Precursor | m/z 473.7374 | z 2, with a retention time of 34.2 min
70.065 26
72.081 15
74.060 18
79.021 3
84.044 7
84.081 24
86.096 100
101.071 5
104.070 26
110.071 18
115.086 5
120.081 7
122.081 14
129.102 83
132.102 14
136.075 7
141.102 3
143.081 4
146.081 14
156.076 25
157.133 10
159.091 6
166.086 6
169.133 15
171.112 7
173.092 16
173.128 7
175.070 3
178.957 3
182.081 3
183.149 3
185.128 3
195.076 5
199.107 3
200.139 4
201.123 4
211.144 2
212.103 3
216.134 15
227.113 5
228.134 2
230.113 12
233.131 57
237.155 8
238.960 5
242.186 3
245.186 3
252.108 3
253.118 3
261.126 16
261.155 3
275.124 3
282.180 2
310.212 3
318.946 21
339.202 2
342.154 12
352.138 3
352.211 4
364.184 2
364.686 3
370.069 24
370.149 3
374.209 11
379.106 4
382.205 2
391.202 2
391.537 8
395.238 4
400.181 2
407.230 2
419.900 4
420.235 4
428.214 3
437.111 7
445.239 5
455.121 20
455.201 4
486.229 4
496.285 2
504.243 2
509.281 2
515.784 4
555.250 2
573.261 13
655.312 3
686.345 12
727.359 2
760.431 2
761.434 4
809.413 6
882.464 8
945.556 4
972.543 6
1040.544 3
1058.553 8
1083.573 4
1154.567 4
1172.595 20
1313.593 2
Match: M(ox)IISGTTAH
Est. probability: 99%
Mods: oxidation on M1 | Elemental formula: C39H67N11O14S | Calculated monoisotopic mass: 945.4590 Da | Mass error: +1.4 ppm | Bond coverage: 5 of 8 | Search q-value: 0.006 | Taxon: Homo sapiens | Stretches of unproven order: M1-I2, G5-T7
Explained peaks: 74.06 immonium T; 86.10 immonium L/I; 110.07 immonium H; 156.08 y1; 227.11 y2; 233.13 a2; 261.13 b2; 310.21 b3-CH4SO; 374.21 b3; 486.23 y5; 555.25 y6-H2O; 573.26 y6; 686.35 y7

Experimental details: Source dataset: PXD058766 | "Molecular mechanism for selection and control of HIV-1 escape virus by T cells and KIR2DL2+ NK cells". Organisms in this study: Homo sapiens and Human immunodeficiency virus 1. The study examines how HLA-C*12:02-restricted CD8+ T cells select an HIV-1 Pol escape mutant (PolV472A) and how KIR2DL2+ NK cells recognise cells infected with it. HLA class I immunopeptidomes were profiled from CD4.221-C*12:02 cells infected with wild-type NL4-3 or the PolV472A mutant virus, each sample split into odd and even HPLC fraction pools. Sample details: strain: CD4.221-C*12:02; material: B lymphoblastoid cells; treatment: HIV-1 NL4-3 infection; genotype: virus wild type; time: 3 days post infection; extract: HLA class I peptides (W6/32 immunoprecipitation); fraction: even fraction pool. The analysis was done without digesting the sample with a protease. MS/MS acquired on Q Exactive HF.